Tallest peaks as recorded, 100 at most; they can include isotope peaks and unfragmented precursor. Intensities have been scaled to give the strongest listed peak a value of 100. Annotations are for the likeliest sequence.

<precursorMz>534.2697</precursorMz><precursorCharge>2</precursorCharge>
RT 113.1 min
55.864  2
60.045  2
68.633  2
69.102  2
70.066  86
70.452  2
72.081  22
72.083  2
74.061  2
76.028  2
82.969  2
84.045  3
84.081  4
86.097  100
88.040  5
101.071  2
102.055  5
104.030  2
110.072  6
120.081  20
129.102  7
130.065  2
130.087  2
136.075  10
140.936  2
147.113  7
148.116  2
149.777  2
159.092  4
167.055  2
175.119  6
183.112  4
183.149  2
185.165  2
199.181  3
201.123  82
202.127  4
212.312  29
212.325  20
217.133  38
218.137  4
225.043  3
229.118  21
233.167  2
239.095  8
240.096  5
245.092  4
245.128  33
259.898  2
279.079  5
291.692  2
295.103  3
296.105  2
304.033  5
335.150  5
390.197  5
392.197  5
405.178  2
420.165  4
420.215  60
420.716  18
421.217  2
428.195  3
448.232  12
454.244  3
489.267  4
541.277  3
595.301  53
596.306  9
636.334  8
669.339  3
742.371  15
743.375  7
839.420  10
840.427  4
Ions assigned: 175.119 -> y1; 335.150 -> y2; 448.232 -> y3; 595.301 -> y4; 742.371 -> y5; 839.420 -> y6; 420.215 -> y6++; 229.118 -> b2; 88.040 -> a1; 201.123 -> a2; 217.133 -> PF-CO internal; 245.128 -> PF internal; 392.197 -> PFF internal; 70.066 -> imm(P); 86.097 -> imm(L/I); 120.081 -> imm(F); 202.127 -> a2 isotope; 218.137 -> PF-CO internal isotope; 420.716 -> y6++ isotope; 421.217 -> y6++ 2nd isotope; 596.306 -> y4 isotope; 743.375 -> y5 isotope; 840.427 -> y6 isotope
Candidate: DIPFFLC[Carbamidomethyl]R
Conf.: confident, 99%
Formula: C50H74N12O12S; Error: -2.0 ppm; Intensity explained: 72%; Cleavages seen: 6 of 7; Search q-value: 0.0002; Neutral mass: 1066.525 Da
Probable co-eluting peptide: LPGWSPTDIFVNEK [z=3] - 147.113 -> y1; 390.197 -> y3; 454.244 -> b4; 489.267 -> y4; 541.277 -> b5; 636.334 -> y5

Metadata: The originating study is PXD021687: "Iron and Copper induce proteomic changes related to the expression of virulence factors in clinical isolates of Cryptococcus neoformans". Species sampled: Cryptococcus neoformans VNI. Experimental condition: strain: clinical isolate 2807 (VNI); material: cytoplasmic protein extract of yeast cells; medium: minimal medium. Proteins were cut into peptides with trypsin. Measured on Q Exactive HF.